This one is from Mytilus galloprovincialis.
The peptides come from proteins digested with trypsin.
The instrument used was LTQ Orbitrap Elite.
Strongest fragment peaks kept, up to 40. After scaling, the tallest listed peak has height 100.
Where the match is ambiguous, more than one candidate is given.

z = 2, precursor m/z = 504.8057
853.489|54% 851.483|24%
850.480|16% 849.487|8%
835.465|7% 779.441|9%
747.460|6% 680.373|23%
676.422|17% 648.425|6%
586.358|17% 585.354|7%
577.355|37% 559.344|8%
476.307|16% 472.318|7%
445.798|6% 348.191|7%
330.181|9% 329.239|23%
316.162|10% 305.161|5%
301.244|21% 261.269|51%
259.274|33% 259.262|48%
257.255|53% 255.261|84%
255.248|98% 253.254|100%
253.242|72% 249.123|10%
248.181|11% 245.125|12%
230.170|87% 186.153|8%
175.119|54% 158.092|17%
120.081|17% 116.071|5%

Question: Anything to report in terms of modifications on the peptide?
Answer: Yes. Modification list: a TMT 6/10/11-plex tag on the N-terminus.

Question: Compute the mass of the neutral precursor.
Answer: 1007.597 Da, the result of (m/z minus 1.00728) times 2.

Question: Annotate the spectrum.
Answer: y1 (175.119), y6 (680.373), b1 (329.239), b2 (476.307), b3 (577.355), b4 (676.422), b5 (747.460), y1-NH3 (158.092), y2-NH3 (245.125), y3-NH3 (316.162), b3-H2O (559.344), a1 (301.244), a4 (648.425), internal-FTV-H2O (330.181), internal-FTV (348.191), imm. F (120.081), tag ion (230.170)

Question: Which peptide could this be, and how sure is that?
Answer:
* [+229.1629]-VFTVASR (0.99)

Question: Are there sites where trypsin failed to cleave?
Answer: No.